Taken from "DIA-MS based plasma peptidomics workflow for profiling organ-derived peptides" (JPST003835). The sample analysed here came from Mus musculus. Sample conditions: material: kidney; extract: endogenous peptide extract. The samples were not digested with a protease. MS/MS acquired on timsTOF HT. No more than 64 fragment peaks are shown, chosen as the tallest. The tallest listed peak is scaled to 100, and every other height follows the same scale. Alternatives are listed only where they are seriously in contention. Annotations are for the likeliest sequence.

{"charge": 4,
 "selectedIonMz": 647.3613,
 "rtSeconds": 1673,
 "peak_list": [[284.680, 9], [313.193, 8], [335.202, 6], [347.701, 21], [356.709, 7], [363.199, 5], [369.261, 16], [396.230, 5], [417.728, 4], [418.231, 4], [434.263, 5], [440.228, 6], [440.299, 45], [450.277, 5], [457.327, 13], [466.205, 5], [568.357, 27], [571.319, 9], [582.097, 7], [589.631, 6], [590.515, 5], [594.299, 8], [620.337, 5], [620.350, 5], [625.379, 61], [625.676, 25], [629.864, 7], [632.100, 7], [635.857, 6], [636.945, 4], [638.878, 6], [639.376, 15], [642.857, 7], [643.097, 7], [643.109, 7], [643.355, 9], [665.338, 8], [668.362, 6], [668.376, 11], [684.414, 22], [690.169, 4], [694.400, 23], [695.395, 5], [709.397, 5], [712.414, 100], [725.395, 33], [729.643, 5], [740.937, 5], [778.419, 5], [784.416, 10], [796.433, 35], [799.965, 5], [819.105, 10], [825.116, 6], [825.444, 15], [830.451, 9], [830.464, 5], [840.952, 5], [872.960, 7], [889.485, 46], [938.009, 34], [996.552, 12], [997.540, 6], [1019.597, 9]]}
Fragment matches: 434.26: y4 | 571.32: y5 +H | 668.38: y6 +P | 725.40: y7 +G | 363.20: y7++ | 796.43: y8 +A | 996.55: y10 +SL | 784.42: y14++ | 840.95: y15++ +L | 889.49: y16++ +P | 938.01: y17++ +P | 625.68: y17+++ | 369.26: b3 +RLV | 440.30: b4 +A | 568.36: b5 +Q | 284.68: b5++ | 625.38: b6 +G | 313.19: b6++ | 712.41: b7 +S | 356.71: b7++ | 1019.60: b10 +PPL | 638.88: b12++ +KE | 819.11: b23+++ | 778.42: y8-H2O | 694.40: b7-H2O | 695.40: b7-NH3 | 347.70: b7-H2O++ | 396.23: b8-H2O++ | 629.86: b12-H2O++ | 830.45: b15-H2O++ | 684.41: a7 | 642.86: precursor-H2O++++ | 643.10: precursor-NH3++++ | 440.23: internal HSSK | 643.11: precursor-H2O++++ isotope | 643.36: precursor-H2O++++ 2nd isotope
Best candidate: RLVAQGSPPLKEWQSLAGPHSSKL
Chance of being right: 0.99
Mods: none | Theoretical neutral mass: 2585.4078 Da | Precursor mass error: +3.2 ppm | Share of listed intensity explained: 78% | Bond coverage: 16 of 23 | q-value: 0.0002 | Organism: Mus musculus | Stretches of unproven order: R1-V3, K11-E12, W13-Q14, S15-L16, S21-K23